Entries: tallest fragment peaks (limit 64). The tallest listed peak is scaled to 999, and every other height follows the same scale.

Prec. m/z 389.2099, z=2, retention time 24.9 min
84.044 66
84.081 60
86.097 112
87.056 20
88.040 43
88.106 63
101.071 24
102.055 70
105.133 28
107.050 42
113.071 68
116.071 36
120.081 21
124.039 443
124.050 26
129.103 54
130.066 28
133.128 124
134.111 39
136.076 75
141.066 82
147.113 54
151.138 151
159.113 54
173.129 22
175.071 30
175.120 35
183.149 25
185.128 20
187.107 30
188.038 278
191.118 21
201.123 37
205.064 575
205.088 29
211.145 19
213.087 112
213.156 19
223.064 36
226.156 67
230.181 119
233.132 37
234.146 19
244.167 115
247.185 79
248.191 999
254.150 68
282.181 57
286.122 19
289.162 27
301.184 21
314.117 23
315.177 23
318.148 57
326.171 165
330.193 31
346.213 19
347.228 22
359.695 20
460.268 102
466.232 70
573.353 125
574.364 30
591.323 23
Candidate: GM[Oxidation]LPDPK[Label:2H(4)] (confidence 98%)
Formula: C33H52[2H]4N8O11S; Backbone bonds with an ion: 4 of 6; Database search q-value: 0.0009; Order taken from the database: G1-M2, P4-D5
Ions assigned: y1 (151.138); y2 (248.191); y4 (460.268); y5 (573.353); b2 (205.064); b3 (318.148); y1-H2O (133.128); y1-NH3 (134.111); y2-H2O (230.181); b2-CH4SO (141.066); b3-CH4SO (254.150); b5-CH4SO (466.232); internal LPD (326.171); imm. L/I (86.097); imm. D (88.040)

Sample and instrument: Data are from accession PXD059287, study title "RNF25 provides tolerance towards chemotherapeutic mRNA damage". Biological source: Homo sapiens. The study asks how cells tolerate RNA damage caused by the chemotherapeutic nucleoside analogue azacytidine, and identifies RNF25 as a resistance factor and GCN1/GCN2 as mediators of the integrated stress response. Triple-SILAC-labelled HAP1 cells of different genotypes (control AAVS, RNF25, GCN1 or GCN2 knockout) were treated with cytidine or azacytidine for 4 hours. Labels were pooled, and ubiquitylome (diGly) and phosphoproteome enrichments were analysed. Experimental condition: strain: HAP1; material: cells; dose: 5 µM; time: 4 hours; extract: diGly (ubiquitin remnant) peptide enrichment. Digestion was done with trypsin. How were the spectra acquired? On Q Exactive Plus, using HCD.